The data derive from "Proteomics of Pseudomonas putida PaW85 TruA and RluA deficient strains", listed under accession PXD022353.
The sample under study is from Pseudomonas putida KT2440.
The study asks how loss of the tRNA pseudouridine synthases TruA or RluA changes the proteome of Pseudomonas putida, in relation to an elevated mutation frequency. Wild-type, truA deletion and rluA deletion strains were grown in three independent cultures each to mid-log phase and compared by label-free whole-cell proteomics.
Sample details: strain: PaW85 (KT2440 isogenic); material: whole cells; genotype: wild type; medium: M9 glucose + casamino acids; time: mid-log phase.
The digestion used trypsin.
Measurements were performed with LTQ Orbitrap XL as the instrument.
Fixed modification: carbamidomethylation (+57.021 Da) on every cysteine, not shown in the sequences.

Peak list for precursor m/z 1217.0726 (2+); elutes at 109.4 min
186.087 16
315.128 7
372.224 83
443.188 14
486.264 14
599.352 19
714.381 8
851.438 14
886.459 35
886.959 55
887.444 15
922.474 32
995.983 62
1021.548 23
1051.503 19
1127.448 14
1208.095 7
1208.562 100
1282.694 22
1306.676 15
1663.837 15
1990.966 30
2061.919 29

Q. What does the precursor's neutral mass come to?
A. Taking the proton mass 1.00728 off the m/z and then multiplying by 2 gives 2432.131 Da.

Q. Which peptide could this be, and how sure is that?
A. NAEQPDDKNDWVVAHDLNPQK
Estimated confidence: 99%
Also possible: -

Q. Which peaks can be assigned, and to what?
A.
b2 186.087
b3 315.128
y3 372.224
b4 443.188
y4 486.264
y5 599.352
y6 714.381
y7 851.438
y8 922.474
y17(2+) 995.983
y9 1021.548
y18-NH3(2+) 1051.503
b10 1127.448
parent-NH3(2+) 1208.562
y11 1306.676
y14 1663.837
y17 1990.966
b18 2061.919

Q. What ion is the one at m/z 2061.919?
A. The peak at m/z 2061.919 is assigned to b18, which represents the first 18 residues (NAEQPDDKNDWVVAHDLN), charge 1+.

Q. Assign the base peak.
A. Identity of m/z 1208.562: parent-NH3(2+) - the whole peptide after loss of ammonia.

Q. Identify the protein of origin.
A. Glutaminase-asparaginase (ansB, Q88K39), residues 317 to 337.